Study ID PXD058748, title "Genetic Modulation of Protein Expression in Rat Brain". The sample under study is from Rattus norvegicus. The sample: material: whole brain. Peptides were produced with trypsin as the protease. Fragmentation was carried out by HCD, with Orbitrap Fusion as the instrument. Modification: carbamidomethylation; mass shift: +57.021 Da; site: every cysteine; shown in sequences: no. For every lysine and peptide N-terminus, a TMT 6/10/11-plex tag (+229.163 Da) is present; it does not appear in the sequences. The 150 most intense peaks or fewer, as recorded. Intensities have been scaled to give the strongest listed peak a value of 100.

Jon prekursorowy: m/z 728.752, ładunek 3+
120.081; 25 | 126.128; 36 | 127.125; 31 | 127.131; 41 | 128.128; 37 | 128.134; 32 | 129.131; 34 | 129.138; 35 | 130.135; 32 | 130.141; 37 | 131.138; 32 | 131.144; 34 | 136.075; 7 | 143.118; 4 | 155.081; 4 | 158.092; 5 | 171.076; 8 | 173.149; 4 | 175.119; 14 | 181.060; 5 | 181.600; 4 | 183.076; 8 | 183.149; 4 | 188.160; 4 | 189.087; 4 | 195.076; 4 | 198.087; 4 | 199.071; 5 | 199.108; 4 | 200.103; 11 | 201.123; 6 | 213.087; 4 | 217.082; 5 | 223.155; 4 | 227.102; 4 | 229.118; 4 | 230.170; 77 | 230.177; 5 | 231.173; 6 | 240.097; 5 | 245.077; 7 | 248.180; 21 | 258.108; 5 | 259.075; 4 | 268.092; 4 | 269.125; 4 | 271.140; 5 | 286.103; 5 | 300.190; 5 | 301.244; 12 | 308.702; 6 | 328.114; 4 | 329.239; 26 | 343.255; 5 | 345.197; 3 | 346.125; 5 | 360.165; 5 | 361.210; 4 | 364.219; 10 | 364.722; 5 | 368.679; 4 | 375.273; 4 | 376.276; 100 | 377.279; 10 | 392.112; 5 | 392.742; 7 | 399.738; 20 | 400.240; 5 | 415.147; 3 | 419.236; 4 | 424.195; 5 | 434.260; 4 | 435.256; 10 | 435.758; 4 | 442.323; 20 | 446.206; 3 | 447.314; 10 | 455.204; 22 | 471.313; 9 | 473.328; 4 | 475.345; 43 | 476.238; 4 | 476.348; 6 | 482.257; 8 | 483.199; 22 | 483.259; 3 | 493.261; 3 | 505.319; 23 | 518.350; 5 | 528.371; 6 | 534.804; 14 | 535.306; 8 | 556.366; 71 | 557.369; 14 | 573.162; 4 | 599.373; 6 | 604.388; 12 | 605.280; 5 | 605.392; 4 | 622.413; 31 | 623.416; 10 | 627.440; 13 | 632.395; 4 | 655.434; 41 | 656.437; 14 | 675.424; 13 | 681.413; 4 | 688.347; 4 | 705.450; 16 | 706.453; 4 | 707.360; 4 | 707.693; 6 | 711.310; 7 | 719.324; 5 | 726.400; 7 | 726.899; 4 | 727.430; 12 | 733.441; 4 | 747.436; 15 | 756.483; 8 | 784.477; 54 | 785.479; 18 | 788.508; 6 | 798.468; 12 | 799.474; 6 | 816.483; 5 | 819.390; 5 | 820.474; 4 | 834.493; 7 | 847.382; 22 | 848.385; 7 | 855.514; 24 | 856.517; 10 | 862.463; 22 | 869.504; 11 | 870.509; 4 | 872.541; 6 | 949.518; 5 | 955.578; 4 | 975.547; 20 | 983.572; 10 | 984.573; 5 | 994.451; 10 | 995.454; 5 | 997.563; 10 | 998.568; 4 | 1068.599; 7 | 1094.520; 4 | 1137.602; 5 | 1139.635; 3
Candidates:
  LQQQAAQAAQELAVEK (prob. 99%)
Formula: C89[13C]8H164N24[15N]2O30
Theoretical neutral mass: 2183.2316 Da
Share of listed intensity explained: 39%
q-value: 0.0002
Protein match: Early endosome antigen 1 (Eea1, A0A8I6AIN6)
Position in protein: 1143-1158
Organism: Rattus norvegicus
Residues whose order the peaks leave open: Q4-A5, Q10-E11
Assignments:
- 126.128: tag reporter
- 127.125: tag reporter
- 127.131: tag reporter
- 128.128: tag reporter
- 128.134: tag reporter
- 129.131: tag reporter
- 129.138: tag reporter
- 130.135: tag reporter
- 130.141: tag reporter
- 131.138: tag reporter
- 131.144: tag reporter
- 230.170: cleaved tag
- 231.173: cleaved tag isotope
- 343.255: b1
- 376.276: y1
- 377.279: y1 isotope
- 471.313: b2
- 505.319: y2
- 599.373: b3
- 604.388: y3
- 605.392: y3 isotope
- 675.424: y4
- 788.508: y5
- 798.468: b5
- 799.474: b5 isotope
- 869.504: b6
- 870.509: b6 isotope
- 997.563: b7
- 998.568: b7 isotope
- 1068.599: b8
- 1139.635: b9